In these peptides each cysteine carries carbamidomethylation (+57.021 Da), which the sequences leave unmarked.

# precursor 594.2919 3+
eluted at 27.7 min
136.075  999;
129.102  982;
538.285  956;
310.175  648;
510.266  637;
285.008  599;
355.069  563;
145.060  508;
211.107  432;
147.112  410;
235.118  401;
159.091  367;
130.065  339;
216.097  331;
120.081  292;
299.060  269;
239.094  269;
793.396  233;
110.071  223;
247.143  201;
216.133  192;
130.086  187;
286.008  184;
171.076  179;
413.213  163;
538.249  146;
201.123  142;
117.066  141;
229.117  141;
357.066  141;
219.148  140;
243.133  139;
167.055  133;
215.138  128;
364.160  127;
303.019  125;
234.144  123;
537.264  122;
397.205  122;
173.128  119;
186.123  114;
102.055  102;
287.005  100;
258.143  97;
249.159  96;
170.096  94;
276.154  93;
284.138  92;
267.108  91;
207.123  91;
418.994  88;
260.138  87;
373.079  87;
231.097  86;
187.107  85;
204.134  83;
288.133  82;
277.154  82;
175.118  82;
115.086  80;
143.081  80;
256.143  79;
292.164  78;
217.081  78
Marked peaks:
102.055 → imm E
110.071 → imm H
117.066 → a2
129.102 → y1-H2O
130.086 → y1-NH3
145.060 → b2
147.112 → y1
159.091 → imm W
216.097 → b3
258.143 → y2-H2O
276.154 → y2
364.160 → internal-PHE
397.205 → y6++
413.213 → y3
510.266 → y4
793.396 → y6
Top hit: SGAAATWTELPWPHEK
Chance of being right: 90%
Other contenders: none
PTMs: none
Matched intensity: 32%
Bonds covered: 7 of 15
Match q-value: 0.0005
Taxon: Equus caballus
Order taken from the database: S1-G2, A4-L10, P11-W12

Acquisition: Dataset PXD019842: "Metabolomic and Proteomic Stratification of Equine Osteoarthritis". In terms of species, the sample is from Equus caballus. Enzyme used for proteolysis: trypsin. Instrument = Q Exactive.